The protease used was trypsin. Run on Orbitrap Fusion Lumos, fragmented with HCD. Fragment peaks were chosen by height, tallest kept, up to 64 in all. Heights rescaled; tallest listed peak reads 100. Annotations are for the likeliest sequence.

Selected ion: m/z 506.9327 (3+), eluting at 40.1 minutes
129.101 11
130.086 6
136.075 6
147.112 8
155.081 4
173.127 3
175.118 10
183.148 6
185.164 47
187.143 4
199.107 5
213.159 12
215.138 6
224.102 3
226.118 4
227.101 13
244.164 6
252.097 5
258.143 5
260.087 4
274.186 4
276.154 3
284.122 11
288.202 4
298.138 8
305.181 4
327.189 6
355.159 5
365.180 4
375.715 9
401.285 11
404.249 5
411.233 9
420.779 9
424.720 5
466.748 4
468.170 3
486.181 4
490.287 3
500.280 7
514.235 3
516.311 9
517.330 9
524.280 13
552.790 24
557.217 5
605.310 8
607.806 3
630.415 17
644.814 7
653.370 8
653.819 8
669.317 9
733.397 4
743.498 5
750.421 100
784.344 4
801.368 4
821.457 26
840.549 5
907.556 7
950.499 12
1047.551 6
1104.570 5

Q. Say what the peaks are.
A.
175.118 → y(1) +R
288.202 → y(2) +L
401.285 → y(3) +I
516.311 → y(4) +D
653.370 → y(5) +H
327.189 → y(5)++
750.421 → y(6) +P
375.715 → y(6)++
821.457 → y(7) +A
411.233 → y(7)++
950.499 → y(8) +E
1047.551 → y(9) +P
524.280 → y(9)++
1104.570 → y(10) +G
552.790 → y(10)++
653.819 → y(12)++ +SD
213.159 → b(2) +VI
733.397 → y(6)-NH3
466.748 → y(8)-H2O++
644.814 → y(12)-H2O++
185.164 → a(2)
155.081 → internal GP
199.107 → internal PE-CO
227.101 → internal PE
260.087 → internal SDG
284.122 → internal GPE
298.138 → internal PEA
355.159 → internal GPEA

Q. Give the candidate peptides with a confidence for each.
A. VISDGPEAPHDILR 99%

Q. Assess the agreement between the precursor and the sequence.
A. The expected m/z is 506.9352, making the error -5.0 ppm.

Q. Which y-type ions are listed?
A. y1, y2, y3, y4, y5, y6, y7, y8, y9, y10 and y12.

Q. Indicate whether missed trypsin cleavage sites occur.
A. Count: 0.